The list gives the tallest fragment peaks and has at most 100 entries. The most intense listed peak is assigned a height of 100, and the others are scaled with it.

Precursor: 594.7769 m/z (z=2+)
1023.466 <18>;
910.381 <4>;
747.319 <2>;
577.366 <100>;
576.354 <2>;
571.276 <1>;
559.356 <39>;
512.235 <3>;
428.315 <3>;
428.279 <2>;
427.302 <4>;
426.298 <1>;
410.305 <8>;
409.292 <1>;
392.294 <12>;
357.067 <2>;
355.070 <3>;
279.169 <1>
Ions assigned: 279.169 [y2], 571.276 [y4], 747.319 [b6], 910.381 [b7], 1023.466 [b8]
Suggested sequence: YPDEIEYIF
Confidence: 90%
Mods: none; Elemental formula: C58H77N9O18; Matched intensity: 13%; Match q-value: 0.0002; Protein: Vascular endothelial growth factor A, long form (VEGFA, P15692); Organism: Homo sapiens; Observed mass: 1187.539 Da; Residues the ladder does not order: Y1-I5

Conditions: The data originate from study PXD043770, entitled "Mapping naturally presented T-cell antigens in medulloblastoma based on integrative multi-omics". In terms of species, the sample is from Homo sapiens. The sample: material: brain tumor tissue; clinical group: medulloblastoma; extract: HLA class I immunoprecipitation (W6/32). Digestion enzyme: none used. Instrument = Orbitrap Fusion Lumos; fragmentation = CID.